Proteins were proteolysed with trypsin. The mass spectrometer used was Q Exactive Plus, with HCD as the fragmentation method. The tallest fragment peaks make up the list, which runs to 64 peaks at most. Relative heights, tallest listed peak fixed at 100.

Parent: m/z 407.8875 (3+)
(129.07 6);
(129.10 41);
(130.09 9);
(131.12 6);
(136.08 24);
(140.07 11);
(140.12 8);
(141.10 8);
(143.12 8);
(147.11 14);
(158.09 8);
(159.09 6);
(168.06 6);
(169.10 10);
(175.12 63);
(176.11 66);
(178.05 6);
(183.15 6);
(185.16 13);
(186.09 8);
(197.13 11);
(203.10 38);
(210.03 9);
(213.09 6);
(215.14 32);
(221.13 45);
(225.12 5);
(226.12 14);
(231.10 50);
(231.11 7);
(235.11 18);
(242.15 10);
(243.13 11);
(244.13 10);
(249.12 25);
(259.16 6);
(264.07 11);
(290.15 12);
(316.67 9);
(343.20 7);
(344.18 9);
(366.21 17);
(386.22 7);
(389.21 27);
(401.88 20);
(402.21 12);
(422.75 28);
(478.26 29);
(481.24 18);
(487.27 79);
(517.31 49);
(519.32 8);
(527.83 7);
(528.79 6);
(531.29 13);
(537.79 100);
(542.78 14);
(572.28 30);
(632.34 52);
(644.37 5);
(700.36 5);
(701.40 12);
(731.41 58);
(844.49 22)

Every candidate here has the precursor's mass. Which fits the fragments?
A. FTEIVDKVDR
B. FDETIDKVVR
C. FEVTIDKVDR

A fits best. Match counts for b and y ions: 14 for A, 2 for B and 8 for C.

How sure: confident
Matched peaks:
158.09 y1-NH3+
175.12 y1+
203.10 internal TE-CO
213.09 internal TE-H2O
215.14 internal EI-CO
221.13 a2+
225.12 internal EI-H2O
231.10 internal TE
231.11 b2-H2O+
243.13 internal EI
244.13 internal DK
249.12 b2+
259.16 y4++
290.15 y2+
316.67 y5++
343.20 internal VDK
344.18 internal TEI
366.21 y6++
389.21 y3+
401.88 prec-H2O+++
402.21 prec-NH3+++
422.75 y7++
478.26 y8-H2O++
487.27 y8++
517.31 y4+
528.79 y9-H2O++
537.79 y9++
632.34 y5+
731.41 y6+
844.49 y7+